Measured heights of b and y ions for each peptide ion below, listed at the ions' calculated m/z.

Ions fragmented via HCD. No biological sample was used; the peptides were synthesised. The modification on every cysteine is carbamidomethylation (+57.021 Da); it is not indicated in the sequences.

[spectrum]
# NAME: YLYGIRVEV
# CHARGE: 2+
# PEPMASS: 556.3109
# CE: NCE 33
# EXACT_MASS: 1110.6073
118.086, 1 y(1)
277.155, 15 b(2)
502.298, 3 y(4)
615.382, 4 y(5)
672.404, 34 y(6)
835.467, 100 y(7)
948.551, 12 y(8)

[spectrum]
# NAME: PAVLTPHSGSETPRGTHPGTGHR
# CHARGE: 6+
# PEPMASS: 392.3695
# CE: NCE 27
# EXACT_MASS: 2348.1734
169.097, 29 b(2)
175.119, 29 y(1)
208.779, 85 y(6) 3+
264.138, 10 y(5) 2+
268.166, 17 b(3)
312.178, 7 y(2)
312.664, 100 y(6) 2+
358.708, 5 b(7) 2+
369.199, 12 y(3)
391.539, 8 y(11) 3+
425.222, 23 y(12) 3+
468.236, 30 y(13) 3+
470.247, 19 y(4)
497.247, 12 y(14) 3+
516.254, 21 y(15) 3+
527.268, 36 y(5)
530.274, 9 b(16) 3+
545.265, 31 y(16) 3+
590.951, 15 y(17) 3+
623.302, 34 y(18) 3+
624.321, 18 y(6)
817.393, 8 y(16) 2+

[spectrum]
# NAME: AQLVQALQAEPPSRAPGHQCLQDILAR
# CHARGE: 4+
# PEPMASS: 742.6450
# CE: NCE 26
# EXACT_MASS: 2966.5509
175.119, 2 y(1)
200.103, 100 b(2)
246.156, 1 y(2)
313.187, 82 b(3)
359.240, 1 y(3)
412.255, 29 b(4)
472.324, 5 y(4)
540.314, 5 b(5)
558.795, 2 y(9) 2+
587.351, 1 y(5)
606.985, 1 y(16) 3+
611.351, 8 b(6)
627.325, 1 y(10) 2+
639.336, 32 y(17) 3+
682.350, 4 y(18) 3+
704.362, 4 y(12) 2+
706.029, 10 y(19) 3+
715.410, 2 y(6)
724.435, 4 b(7)
739.880, 1 y(13) 2+
748.715, 18 y(20) 3+
786.410, 21 y(21) 3+
810.089, 23 y(22) 3+
828.494, 1 y(7)
852.494, 1 b(8)
852.775, 37 y(23) 3+
861.447, 1 y(15) 2+
885.798, 24 y(24) 3+
909.973, 3 y(16) 2+
923.492, 22 y(25) 3+
958.500, 44 y(17) 2+
988.524, 2 y(8)
1023.021, 8 y(18) 2+
1052.573, 1 b(10)
1058.539, 12 y(19) 2+
1116.583, 1 y(9)
1122.569, 8 y(20) 2+
1179.111, 4 y(21) 2+
1214.629, 3 y(22) 2+
1278.659, 1 y(23) 2+

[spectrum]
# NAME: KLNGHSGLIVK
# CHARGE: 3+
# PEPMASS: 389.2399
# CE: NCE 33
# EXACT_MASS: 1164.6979
147.113, 100 y(1)
242.186, 7 b(2)
246.181, 22 y(2)
347.685, 10 b(7) 2+
359.265, 7 y(3)
404.227, 18 b(8) 2+
510.303, 9 b(10) 2+
519.309, 7 y(10) 2+
550.310, 8 b(5)
616.403, 17 y(6)
694.363, 5 b(7)
807.447, 17 b(8)
810.483, 7 y(8)

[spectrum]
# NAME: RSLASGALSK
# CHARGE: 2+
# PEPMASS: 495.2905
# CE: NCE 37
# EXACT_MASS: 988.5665
147.113, 100 y(1)
234.145, 64 y(2)
572.315, 44 b(6)
643.352, 89 b(7)
756.436, 38 b(8)
843.468, 21 b(9)

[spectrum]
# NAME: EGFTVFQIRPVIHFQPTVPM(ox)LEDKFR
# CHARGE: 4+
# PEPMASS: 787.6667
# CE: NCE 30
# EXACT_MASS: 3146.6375
175.119, 28 y(1)
187.071, 26 b(2)
334.140, 13 b(3)
404.222, 9 y(6) 2+
435.187, 7 b(4)
450.282, 13 y(3)
526.266, 100 y(8) 2+
534.256, 9 b(5)
565.309, 12 y(4)
588.314, 9 b(10) 2+
674.850, 33 y(11) 2+
694.352, 23 y(5)
738.879, 13 y(12) 2+
762.920, 18 b(13) 2+
807.436, 29 y(6)
836.454, 16 b(14) 2+
872.137, 24 y(21) 3+
900.483, 22 b(15) 2+
905.160, 14 y(22) 3+
922.467, 11 b(8)
938.842, 22 y(23) 3+
954.471, 26 y(7)
1051.524, 45 y(8)
1348.693, 15 y(11)
1349.688, 19 b(23) 2+

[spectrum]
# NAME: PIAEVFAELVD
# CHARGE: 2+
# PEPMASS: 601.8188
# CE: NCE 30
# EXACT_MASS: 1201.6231
134.045, 13 y(1)
211.144, 40 b(2)
233.113, 39 y(2)
282.181, 28 b(3)
411.224, 27 b(4)
510.292, 28 b(5)
657.361, 23 b(6)
728.398, 33 b(7)
857.440, 100 b(8)
970.524, 18 b(9)
992.494, 20 y(9)

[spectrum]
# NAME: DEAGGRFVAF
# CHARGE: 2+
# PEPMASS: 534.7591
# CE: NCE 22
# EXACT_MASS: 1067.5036
166.086, 55 y(1)
237.123, 51 y(2)
245.077, 84 b(2)
316.114, 22 b(3)
336.192, 2 y(3)
367.167, 2 b(7) 2+
373.135, 4 b(4)
412.724, 12 y(8) 2+
416.701, 11 b(8) 2+
452.220, 18 b(9) 2+
477.246, 1 y(9) 2+
483.260, 2 y(4)
586.258, 3 b(6)
639.361, 1 y(5)
696.383, 10 y(6)
733.326, 8 b(7)
753.404, 65 y(7)
824.441, 100 y(8)
832.395, 66 b(8)
903.432, 64 b(9)

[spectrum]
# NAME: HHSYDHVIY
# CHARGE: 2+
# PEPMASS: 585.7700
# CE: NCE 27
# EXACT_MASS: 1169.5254
182.081, 21 y(1)
275.125, 14 b(2)
295.165, 13 y(2)
389.157, 100 b(6) 2+
438.691, 77 b(7) 2+
495.233, 27 b(8) 2+
531.293, 3 y(4)
640.247, 16 b(5)
777.306, 30 b(6)
876.375, 15 b(7)
896.415, 7 y(7)

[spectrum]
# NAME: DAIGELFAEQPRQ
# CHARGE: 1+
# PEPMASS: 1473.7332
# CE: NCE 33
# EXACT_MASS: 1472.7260
147.076, 6 y(1)
187.071, 6 b(2)
300.155, 28 b(3)
357.177, 5 b(4)
400.230, 81 y(3)
486.219, 34 b(5)
528.289, 100 y(4)
599.304, 29 b(6)
657.331, 9 y(5)
728.369, 9 y(6)
746.372, 21 b(7)
817.409, 10 b(8)
875.437, 8 y(7)
946.452, 11 b(9)
988.521, 23 y(8)
1358.706, 16 y(12)